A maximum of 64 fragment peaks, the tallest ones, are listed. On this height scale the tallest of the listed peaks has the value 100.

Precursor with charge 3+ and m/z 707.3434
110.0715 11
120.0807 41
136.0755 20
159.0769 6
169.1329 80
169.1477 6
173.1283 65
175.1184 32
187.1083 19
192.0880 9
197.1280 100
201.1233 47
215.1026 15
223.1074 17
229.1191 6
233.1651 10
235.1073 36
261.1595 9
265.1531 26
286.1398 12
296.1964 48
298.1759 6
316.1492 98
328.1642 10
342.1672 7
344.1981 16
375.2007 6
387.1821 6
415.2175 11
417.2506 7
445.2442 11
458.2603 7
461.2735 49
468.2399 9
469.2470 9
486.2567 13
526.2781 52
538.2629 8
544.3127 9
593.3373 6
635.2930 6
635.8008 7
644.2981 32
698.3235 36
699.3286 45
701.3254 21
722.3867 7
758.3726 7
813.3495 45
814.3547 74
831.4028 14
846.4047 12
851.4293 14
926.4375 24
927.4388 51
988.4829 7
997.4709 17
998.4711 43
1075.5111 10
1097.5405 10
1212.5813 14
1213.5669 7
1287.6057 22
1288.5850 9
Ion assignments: {"110.0715": "immonium H", "120.0807": "immonium F", "136.0755": "immonium Y", "175.1184": "y1", "235.1073": "a2", "538.2629": "y9^2", "593.3373": "y5", "635.2930": "b11^2", "635.8008": "y11-NH3^2", "644.2981": "y11^2", "701.3254": "y12^2", "722.3867": "y6", "831.4028": "y14^2", "851.4293": "y7", "988.4829": "y8", "1075.5111": "y9", "1287.6057": "y11"}
Top candidate: DFPVFLNPDSHEEYALAR (high)
PTMs: none | Elemental formula: C97H138N24O30 | Theoretical neutral mass: 2119.0011 Da | Share of listed intensity explained: 20% | Backbone bonds with an ion: 9 of 17 | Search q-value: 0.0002 | Order taken from the database: D1-V4, F5-L6, P8-D9, Y14-A17

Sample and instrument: The enzyme used for digestion was trypsin. Acquisition: HCD on Q Exactive.